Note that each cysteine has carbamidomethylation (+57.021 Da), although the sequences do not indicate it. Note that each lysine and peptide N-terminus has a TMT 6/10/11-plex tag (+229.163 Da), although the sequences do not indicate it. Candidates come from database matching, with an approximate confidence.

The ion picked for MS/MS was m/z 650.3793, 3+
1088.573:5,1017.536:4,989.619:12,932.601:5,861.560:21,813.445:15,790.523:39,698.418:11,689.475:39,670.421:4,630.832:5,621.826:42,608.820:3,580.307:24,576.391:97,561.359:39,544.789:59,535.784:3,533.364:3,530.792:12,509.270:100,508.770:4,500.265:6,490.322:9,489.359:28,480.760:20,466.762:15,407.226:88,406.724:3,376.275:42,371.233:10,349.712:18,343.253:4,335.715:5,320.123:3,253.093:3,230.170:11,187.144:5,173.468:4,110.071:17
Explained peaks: 376.275 = y1 | 489.359 = y2 | 576.391 = y3 | 689.475 = y4 | 790.523 = y5 | 861.560 = y6 | 932.601 = y7 | 989.619 = y8 | 343.253 = b1 | 490.322 = b2 | 561.359 = b3 | 698.418 = b4 | 349.712 = b4++ | 813.445 = b5 | 407.226 = b5++ | 480.760 = b6++ | 1017.536 = b7 | 509.270 = b7++ | 1088.573 = b8 | 544.789 = b8++ | 580.307 = b9++ | 630.832 = b10++ | 500.265 = b7-H2O++ | 535.784 = b8-H2O++ | 621.826 = b10-H2O++ | 533.364 = a3 | 670.421 = a4 | 253.093 = int HD | 320.123 = int DFG | 110.071 = immonium H | 230.170 = cleaved tag
Candidate peptides: {"LFAHDFGAATISIK": 0.99}
Modifications: only the fixed ones; Molecular formula: C86[13C]8H147N19[15N]2O23; Theoretical neutral mass: 1948.1188 Da; Intensity explained: 93%; Bonds covered: 13 of 13; Protein: Secreted protein (CTHT_0049140, G0SB73); Protein's organism: Chaetomium thermophilum; Observed mass: 1948.116 Da

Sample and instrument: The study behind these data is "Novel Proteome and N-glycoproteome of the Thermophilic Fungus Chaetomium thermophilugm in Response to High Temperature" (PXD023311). The sample was obtained from Thermochaetoides thermophila. Sample details: strain: CGMCC 3.17990; material: mycelium; medium: CCM medium; time: 3 days growth; temperature: 30, 50 and 55 °C mixed in one TMT set; fraction: 4. Peptides were generated by digestion with trypsin. Instrument used: Q Exactive Plus. Fragmentation used: HCD.